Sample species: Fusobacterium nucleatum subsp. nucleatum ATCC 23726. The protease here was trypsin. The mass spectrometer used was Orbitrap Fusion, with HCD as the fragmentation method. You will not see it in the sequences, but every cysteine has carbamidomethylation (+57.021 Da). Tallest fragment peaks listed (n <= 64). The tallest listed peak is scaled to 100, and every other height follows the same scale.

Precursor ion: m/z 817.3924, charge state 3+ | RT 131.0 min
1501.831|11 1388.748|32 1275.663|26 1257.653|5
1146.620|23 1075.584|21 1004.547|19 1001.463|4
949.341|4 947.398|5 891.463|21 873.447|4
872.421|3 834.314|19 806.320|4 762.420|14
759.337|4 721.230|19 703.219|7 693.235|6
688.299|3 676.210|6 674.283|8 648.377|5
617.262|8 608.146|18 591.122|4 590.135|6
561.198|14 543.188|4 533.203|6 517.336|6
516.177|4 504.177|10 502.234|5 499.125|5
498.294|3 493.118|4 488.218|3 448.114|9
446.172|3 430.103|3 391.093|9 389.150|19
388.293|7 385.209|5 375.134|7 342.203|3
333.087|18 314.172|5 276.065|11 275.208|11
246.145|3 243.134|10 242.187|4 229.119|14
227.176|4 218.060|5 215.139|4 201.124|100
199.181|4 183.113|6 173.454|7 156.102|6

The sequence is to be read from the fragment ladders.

Given a precursor m/z of 817.3924 and a charge of 3+, the neutral mass equals 2449.155 Da.

y series, reading in from the C-terminus, initial value water plus a proton (19.018):
y2 275.208: +256.190 = a mass that would fit K + K
y3 388.293: +113.085 = L/I
y4 517.336: +129.043 = E
y5 648.377: +131.041 = M
y6 762.420: +114.043 = N
y7 891.463: +129.043 = E
y8 1004.547: +113.084 = L/I
y9 1075.584: +71.037 = A
y10 1146.620: +71.036 = A
y11 1275.663: +129.043 = E
y12 1388.748: +113.085 = L/I
y13 1501.831: +113.083 = L/I
Last y ion to MH+: 948.33 = a gap of unknown composition

From a start of one proton (1.007), the b ions read from the N-terminal end:
b2 229.119: +228.112 = a gap that fits D + L/I, or E + V, or M + P (order open)
b3 389.150: +160.031 = C(+57.02)
b4 446.172: +57.022 = G
b5 561.198: +115.026 = D
b6 721.230: +160.032 = C(+57.02)
b8 949.341: +228.111 = a gap that fits D + L/I, or E + V, or M + P (order open)

Sequence with mass gaps: [gap 228.112]CGDC[gap 228.111]LLEAALENMEL[gap 256.190]. I and L are not distinguished.

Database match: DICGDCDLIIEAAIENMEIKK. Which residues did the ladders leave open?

228.112 Da is DI, whose residues add up to 228.111.
228.111 Da is DL, whose residues add up to 228.111.
256.190 Da is KK, whose residues add up to 256.190.
The peptide's calculated mass is 2449.154 Da.

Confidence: very high
Annotated peaks: 201.124: a2, 1388.748: y12, 1275.663: y11, 1146.620: y10, 1075.584: y9, 891.463: y7, 389.150: b3, 721.230: b6, 1004.547: y8, 333.087: int. CGD, 561.198: b5, 229.119: b2, 762.420: y6, 276.065: int. DC, 275.208: y2, 1501.831: y13, 243.134: int. IE, 504.177: int. DCDL, 448.114: int. GDCD, 391.093: int. DCD, 703.219: b6-18, 375.134: int. ENM, 388.293: y3, 533.203: a5, 693.235: a6, 517.336: y4, 385.209: int. IEAA, 1257.653: y11-18, 502.234: int. CDLI, 648.377: y5, 218.060: int. CG, 314.172: int. IEA, 215.139: int. IE-28, 543.188: b5-18, 873.447: y7-18, 493.118: int. CGDC, 949.341: b8, 199.181: int. LI-28, 242.187: int. IK, 227.176: int. LI, 342.203: int. DLI, 446.172: b4, 488.218: int. IENM